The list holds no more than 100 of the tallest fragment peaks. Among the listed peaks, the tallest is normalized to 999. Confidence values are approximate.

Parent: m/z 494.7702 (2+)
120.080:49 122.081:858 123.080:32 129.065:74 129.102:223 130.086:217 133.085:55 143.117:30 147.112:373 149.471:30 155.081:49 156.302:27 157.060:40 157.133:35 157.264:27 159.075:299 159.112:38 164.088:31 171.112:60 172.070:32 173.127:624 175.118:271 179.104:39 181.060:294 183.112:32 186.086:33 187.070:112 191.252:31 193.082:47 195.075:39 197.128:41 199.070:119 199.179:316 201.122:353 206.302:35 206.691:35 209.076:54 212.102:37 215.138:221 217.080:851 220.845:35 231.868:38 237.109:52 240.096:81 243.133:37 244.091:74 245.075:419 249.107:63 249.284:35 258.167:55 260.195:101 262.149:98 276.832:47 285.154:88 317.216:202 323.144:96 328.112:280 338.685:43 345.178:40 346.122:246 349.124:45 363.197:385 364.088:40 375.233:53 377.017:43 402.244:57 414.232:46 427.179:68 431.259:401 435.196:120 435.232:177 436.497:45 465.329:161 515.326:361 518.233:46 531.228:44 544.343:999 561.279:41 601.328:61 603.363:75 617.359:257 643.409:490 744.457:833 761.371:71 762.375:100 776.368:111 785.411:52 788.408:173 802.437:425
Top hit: DETVINGIK
Match confidence: almost certain
Modifications: none
Calculated monoisotopic mass: 987.5237 Da
Matched intensity: 41%
Observed mass: 987.526 Da
Assignments:
* 147.112 = y1
* 260.195 = y2
* 317.216 = y3
* 431.259 = y4
* 544.343 = y5
* 643.409 = y6
* 744.457 = y7
* 245.075 = b2
* 346.122 = b3
* 129.102 = y1-H2O
* 130.086 = y1-NH3
* 414.232 = y4-NH3
* 328.112 = b3-H2O
* 427.179 = b4-H2O
* 217.080 = a2
* 285.154 = int ING

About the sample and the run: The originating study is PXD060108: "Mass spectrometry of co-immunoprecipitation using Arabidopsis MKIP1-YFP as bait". The sample material stems from Arabidopsis thaliana. Conditions of this sample: strain: Col-0; extract: anti-YFP co-immunoprecipitate. Proteins were digested with trypsin. Spectrometer: Q Exactive. Fragment peaks have been charge-reduced to 1+ wherever their charge could be determined.